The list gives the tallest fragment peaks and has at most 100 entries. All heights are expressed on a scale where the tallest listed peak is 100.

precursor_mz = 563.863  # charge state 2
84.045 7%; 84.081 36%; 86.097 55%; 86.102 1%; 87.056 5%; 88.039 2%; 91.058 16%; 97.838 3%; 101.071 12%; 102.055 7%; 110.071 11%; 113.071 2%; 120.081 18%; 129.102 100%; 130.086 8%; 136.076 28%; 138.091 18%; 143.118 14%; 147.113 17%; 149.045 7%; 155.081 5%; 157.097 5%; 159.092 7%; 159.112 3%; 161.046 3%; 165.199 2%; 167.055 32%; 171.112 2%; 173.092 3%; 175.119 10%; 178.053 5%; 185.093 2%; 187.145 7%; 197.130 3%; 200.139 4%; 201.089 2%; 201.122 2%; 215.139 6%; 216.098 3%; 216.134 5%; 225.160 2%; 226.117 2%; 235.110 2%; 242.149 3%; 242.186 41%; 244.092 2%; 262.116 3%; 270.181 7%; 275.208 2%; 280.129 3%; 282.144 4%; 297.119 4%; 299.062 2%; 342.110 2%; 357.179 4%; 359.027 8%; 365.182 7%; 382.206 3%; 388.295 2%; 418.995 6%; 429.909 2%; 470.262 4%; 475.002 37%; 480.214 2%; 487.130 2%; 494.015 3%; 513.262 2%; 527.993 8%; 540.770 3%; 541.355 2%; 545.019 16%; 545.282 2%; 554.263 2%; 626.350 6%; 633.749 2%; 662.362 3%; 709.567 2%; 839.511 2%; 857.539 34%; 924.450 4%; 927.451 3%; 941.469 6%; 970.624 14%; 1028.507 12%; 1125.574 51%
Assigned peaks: a1 at 129.102 | immonium L/I at 86.097 | a2 at 242.186 | immonium K-17 at 84.081 | y7 at 857.539 | y1 at 147.113 | y8 at 970.624 | y1-17 at 130.086 | immonium E-18 at 84.045 | immonium E at 102.055 | b2 at 270.181 | b5 at 626.350 | immonium N at 87.056 | b1 at 157.097 | IENI internal at 470.262 | IEN internal at 357.179 | y3 at 388.295 | b4 at 513.262 | y2 at 275.208
Rank 1: (cam)-VIENIILKK [60%] or (cam)-VIENLILKK [25%]
Measured neutral mass: 1125.711 Da

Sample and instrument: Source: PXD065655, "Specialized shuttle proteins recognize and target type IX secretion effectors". The sample originates from Flavobacterium johnsoniae. Experimental condition: strain: CJ1827 (streptomycin-resistant derivative of ATCC 17061); material: cell lysate; medium: Casitone Yeast Extract (CYE); extract: anti-GFP co-immunoprecipitation after DSSO cross-linking. Enzyme: trypsin. The peptides were measured on Q Exactive Plus. The peak lists were processed by MaxQuant, which moves fragments of known charge to their 1+ m/z.